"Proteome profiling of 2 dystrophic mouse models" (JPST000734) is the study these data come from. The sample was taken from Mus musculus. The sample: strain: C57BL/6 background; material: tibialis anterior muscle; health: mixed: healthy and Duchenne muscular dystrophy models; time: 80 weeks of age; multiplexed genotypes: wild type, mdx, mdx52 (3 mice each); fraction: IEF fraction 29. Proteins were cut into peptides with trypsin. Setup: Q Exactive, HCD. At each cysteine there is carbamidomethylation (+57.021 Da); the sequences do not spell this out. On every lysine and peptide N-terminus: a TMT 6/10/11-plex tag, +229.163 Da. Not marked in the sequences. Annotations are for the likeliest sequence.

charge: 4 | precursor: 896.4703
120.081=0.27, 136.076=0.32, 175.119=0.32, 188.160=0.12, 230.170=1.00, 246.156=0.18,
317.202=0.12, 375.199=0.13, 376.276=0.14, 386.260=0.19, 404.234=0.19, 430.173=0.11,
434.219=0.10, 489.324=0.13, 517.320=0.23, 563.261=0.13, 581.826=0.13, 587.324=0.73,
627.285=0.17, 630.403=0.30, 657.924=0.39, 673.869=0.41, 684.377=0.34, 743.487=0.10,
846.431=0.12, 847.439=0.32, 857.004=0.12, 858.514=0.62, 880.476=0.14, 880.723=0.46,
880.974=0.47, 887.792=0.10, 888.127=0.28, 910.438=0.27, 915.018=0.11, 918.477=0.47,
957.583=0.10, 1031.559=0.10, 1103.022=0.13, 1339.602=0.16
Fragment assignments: 175.119 -> y1 | 434.219 -> y3 | 563.261 -> y4 | 581.826 -> y7(2+) | 317.202 -> b1 | 404.234 -> b2 | 517.320 -> b3 | 630.403 -> b4 | 743.487 -> b5 | 858.514 -> b6 | 957.583 -> b7 | 657.924 -> b8(2+) | 857.004 -> b11(2+) | 489.324 -> a3 | 880.476 -> precursor-64(4+) | 230.170 -> whole tag | 880.723 -> precursor-64(4+) M+1 | 880.974 -> precursor-64(4+) M+2
Interpretation: SSILLDVKPWDDETDM(ox)TKLEECVR
Probability correct: 99%
Modified residues: oxidation on M16 | Chemical formula: C147[13C]12H259N34[15N]3O51S2 | Calculated monoisotopic mass: 3581.8566 Da | Explained intensity: 49% | Cleavages seen: 13 of 23 | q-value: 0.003 | Order taken from the database: P9-D11, D12-T17, K18-E20, C22-V23